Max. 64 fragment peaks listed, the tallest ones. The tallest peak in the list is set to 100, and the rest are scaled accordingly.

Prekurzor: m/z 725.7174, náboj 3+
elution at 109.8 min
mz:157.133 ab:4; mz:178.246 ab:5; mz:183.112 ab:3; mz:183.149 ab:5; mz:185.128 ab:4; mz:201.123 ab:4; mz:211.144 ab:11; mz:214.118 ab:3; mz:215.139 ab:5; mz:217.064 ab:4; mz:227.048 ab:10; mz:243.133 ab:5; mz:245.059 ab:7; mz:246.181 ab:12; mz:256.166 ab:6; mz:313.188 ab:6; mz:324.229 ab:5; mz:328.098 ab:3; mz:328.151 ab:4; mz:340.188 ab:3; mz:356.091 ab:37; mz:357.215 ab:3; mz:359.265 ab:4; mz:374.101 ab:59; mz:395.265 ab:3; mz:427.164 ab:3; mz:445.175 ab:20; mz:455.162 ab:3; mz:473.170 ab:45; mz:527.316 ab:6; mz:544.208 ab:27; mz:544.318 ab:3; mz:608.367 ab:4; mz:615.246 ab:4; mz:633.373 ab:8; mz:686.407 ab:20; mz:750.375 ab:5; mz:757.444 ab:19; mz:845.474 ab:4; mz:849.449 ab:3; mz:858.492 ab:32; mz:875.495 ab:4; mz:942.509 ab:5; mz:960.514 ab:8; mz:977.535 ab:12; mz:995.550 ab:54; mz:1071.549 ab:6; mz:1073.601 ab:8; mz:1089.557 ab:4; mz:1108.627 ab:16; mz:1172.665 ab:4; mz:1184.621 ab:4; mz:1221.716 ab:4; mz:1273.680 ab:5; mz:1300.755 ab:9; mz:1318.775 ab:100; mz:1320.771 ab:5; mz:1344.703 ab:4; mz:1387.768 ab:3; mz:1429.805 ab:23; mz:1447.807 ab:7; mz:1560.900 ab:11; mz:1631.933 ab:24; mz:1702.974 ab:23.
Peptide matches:
1. C[Pyro-carbamidomethyl]TEVAALEPLLHTAPTEIVK - 0.75
Marked peaks:
mz:157.133 ab:4 internal AL-CO; mz:178.246 ab:5 ?; mz:183.112 ab:3 ?; mz:183.149 ab:5 internal PL-CO; mz:185.128 ab:4 internal AL; mz:201.123 ab:4 ?; mz:211.144 ab:11 internal PL; mz:214.118 ab:3 ?; mz:215.139 ab:5 internal LE-CO; mz:217.064 ab:4 a2; mz:227.048 ab:10 b2-H2O; mz:243.133 ab:5 internal LE; mz:245.059 ab:7 b2; mz:246.181 ab:12 y2; mz:256.166 ab:6 internal AAL; mz:313.188 ab:6 ?; mz:324.229 ab:5 internal PLL; mz:328.098 ab:3 ?; mz:328.151 ab:4 internal PTE; mz:340.188 ab:3 internal LEP; mz:356.091 ab:37 b3-H2O; mz:357.215 ab:3 ?; mz:359.265 ab:4 y3; mz:374.101 ab:59 b3; mz:395.265 ab:3 ?; mz:427.164 ab:3 ?; mz:445.175 ab:20 a4; mz:455.162 ab:3 b4-H2O; mz:473.170 ab:45 b4; mz:527.316 ab:6 ?; mz:544.208 ab:27 b5; mz:544.318 ab:3 ?; mz:608.367 ab:4 ?; mz:615.246 ab:4 b6; mz:633.373 ab:8 internal PLLHTA; mz:686.407 ab:20 y6; mz:750.375 ab:5 ?; mz:757.444 ab:19 y7; mz:845.474 ab:4 ?; mz:849.449 ab:3 ?; mz:858.492 ab:32 y8; mz:875.495 ab:4 ?; mz:942.509 ab:5 ?; mz:960.514 ab:8 ?; mz:977.535 ab:12 y9-H2O; mz:995.550 ab:54 y9; mz:1071.549 ab:6 ?; mz:1073.601 ab:8 ?; mz:1089.557 ab:4 ?; mz:1108.627 ab:16 y10; mz:1172.665 ab:4 ?; mz:1184.621 ab:4 ?; mz:1221.716 ab:4 y11; mz:1273.680 ab:5 ?; mz:1300.755 ab:9 y12-H2O; mz:1318.775 ab:100 y12; mz:1320.771 ab:5 ?; mz:1344.703 ab:4 ?; mz:1387.768 ab:3 ?; mz:1429.805 ab:23 y13-H2O; mz:1447.807 ab:7 y13; mz:1560.900 ab:11 y14; mz:1631.933 ab:24 y15; mz:1702.974 ab:23 y16.

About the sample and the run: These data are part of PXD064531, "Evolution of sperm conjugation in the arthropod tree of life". Recorded for this sample: organism: Cuerna striata; material: spermatostyles (pooled from several males); extract: SDS-PAGE gel slice, in-gel tryptic digest; fraction: gel slice 3. Proteins were proteolysed with trypsin. The peptides were measured on Orbitrap Fusion Lumos.